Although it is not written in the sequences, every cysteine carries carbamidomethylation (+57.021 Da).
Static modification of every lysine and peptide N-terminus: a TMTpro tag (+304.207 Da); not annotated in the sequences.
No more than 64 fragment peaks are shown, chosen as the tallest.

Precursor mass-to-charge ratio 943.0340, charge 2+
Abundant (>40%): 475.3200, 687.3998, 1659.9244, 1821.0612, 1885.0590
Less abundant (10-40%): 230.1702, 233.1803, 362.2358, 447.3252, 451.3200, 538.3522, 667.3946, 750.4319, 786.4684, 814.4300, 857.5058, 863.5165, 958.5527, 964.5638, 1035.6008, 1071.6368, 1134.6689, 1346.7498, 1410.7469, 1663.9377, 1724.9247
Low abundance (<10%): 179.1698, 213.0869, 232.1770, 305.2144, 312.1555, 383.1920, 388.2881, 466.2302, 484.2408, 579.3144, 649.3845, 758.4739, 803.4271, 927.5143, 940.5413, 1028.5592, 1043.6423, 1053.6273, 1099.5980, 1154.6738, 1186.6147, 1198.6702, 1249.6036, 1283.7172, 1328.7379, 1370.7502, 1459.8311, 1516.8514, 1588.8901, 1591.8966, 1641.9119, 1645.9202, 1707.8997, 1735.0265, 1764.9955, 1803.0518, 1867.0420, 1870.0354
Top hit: GLPDVATIM[Oxidation]ESK
Estimated confidence: almost certain, 99%
Molecular formula: C70[13C]14H143N15[15N]4O26S
Calculated mass: 1884.0523 Da
Intensity explained: 64%
Backbone bonds with an ion: 10 of 11
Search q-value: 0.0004
Stretches of unproven order: P3-D4
Identified fragments:
m/z 451.3200: y1
m/z 538.3522: y2
m/z 667.3946: y3
m/z 814.4300: y4
m/z 927.5143: y5
m/z 1028.5592: y6
m/z 1099.5980: y7
m/z 1198.6702: y8
m/z 1410.7469: y10
m/z 362.2358: b1
m/z 475.3200: b2
m/z 687.3998: b4
m/z 786.4684: b5
m/z 857.5058: b6
m/z 958.5527: b7
m/z 1071.6368: b8
m/z 649.3845: y3-H2O
m/z 750.4319: y4-CH4SO
m/z 863.5165: y5-CH4SO
m/z 964.5638: y6-CH4SO
m/z 1035.6008: y7-CH4SO
m/z 1134.6689: y8-CH4SO
m/z 1346.7498: y10-CH4SO
m/z 1459.8311: y11-CH4SO
m/z 940.5413: b7-H2O
m/z 1053.6273: b8-H2O
m/z 1154.6738: b9-CH4SO
m/z 1283.7172: b10-CH4SO
m/z 1370.7502: b11-CH4SO
m/z 447.3252: a2
m/z 758.4739: a5
m/z 1043.6423: a8
m/z 1885.0590: parent
m/z 213.0869: int PD
m/z 312.1555: int PDV
m/z 383.1920: int PDVA
m/z 484.2408: int PDVAT
m/z 305.2144: tag ion

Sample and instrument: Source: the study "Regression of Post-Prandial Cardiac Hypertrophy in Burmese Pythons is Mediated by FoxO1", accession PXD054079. The specimen is from Python bivittatus. Sample details: material: heart ventricle tissue; mixed: pooled feeding timepoints (TMT multiplex). The peptides come from proteins digested with trypsin. What were the spectra measured on? Q Exactive HF-X. Note that fragments of known charge are reported as if singly charged.